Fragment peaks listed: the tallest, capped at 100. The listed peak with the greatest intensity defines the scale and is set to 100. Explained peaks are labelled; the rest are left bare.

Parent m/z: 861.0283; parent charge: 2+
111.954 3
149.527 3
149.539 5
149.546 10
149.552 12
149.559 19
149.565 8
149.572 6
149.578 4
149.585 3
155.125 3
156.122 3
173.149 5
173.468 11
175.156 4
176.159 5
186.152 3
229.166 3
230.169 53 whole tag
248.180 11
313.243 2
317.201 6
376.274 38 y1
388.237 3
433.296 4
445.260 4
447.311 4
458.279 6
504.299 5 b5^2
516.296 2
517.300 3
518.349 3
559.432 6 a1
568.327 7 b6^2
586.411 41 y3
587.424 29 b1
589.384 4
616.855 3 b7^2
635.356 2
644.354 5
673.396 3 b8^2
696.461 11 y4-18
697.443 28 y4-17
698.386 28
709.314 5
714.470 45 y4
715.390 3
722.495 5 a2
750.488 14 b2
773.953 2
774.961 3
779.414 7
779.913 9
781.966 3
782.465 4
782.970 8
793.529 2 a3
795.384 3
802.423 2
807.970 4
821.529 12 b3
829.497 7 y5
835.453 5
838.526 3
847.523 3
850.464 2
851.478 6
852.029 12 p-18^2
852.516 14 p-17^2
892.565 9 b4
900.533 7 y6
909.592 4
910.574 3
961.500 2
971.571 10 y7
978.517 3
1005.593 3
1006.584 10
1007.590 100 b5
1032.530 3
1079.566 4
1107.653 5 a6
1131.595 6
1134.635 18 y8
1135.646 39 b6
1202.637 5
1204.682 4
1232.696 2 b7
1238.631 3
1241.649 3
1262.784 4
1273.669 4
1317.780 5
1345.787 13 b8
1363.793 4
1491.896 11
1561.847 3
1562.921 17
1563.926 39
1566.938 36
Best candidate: (tmt)-K(tmt)YAADQPLK(tmt)
Probability correct: 0.99
Theoretical neutral mass: 1720.0492 Da; Mass error: -4.1 ppm; Explained intensity: 55%; Backbone bonds with an ion: 8 of 8; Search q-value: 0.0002; From protein: Adenosylhomocysteinase (CTHT_0031560, G0S4M7); Taxon: Chaetomium thermophilum; Neutral mass: 1720.042 Da; Stretches of unproven order: none

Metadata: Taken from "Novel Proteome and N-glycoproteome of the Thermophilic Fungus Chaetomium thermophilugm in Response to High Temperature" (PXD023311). The sample was obtained from Thermochaetoides thermophila. Sample conditions: strain: CGMCC 3.17990; material: mycelium; medium: CCM medium; time: 3 days growth; temperature: 30, 50 and 55 °C mixed in one TMT set; fraction: 14. For digestion, trypsin was used. Fragment spectra were generated by HCD and measured on Q Exactive Plus.